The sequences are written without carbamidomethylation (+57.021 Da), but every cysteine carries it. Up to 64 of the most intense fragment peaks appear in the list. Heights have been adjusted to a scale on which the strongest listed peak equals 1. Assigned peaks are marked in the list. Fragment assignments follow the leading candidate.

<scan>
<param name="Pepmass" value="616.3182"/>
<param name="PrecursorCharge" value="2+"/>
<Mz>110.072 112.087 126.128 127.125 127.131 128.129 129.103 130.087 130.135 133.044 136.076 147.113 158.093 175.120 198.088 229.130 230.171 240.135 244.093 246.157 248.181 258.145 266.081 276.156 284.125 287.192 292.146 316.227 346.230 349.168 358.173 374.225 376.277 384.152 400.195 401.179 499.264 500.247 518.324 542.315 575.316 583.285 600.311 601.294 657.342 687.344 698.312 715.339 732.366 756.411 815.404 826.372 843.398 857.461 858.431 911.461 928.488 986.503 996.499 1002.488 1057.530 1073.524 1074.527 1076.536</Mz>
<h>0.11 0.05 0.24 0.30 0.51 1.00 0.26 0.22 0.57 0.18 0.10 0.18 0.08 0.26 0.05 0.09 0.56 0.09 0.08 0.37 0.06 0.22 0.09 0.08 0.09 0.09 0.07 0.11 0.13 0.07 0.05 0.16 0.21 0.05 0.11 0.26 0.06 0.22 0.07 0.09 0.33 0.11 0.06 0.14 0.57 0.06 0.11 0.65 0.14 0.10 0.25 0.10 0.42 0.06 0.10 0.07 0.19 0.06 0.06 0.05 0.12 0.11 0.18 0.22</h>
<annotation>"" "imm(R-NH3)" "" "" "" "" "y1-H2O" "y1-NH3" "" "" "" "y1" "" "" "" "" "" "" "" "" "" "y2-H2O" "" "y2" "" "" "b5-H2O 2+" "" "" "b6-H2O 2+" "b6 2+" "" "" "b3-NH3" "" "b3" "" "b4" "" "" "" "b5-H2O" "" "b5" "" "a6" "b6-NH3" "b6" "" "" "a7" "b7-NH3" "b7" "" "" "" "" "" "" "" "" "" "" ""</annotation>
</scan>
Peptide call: RQ[Deamidated]N[Deamidated]VTNQLEK (prob. 95%)
Matched intensity: 30% | Source protein: Glycosyltransferase 8 domain-containing protein 1 (Glt8d1, Q6NSU3) | Species: Mus musculus | Precursor neutral mass: 1230.622 Da

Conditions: The sample comes from Mus musculus. The sample: strain: C57BL/6J; material: pancreatic islets.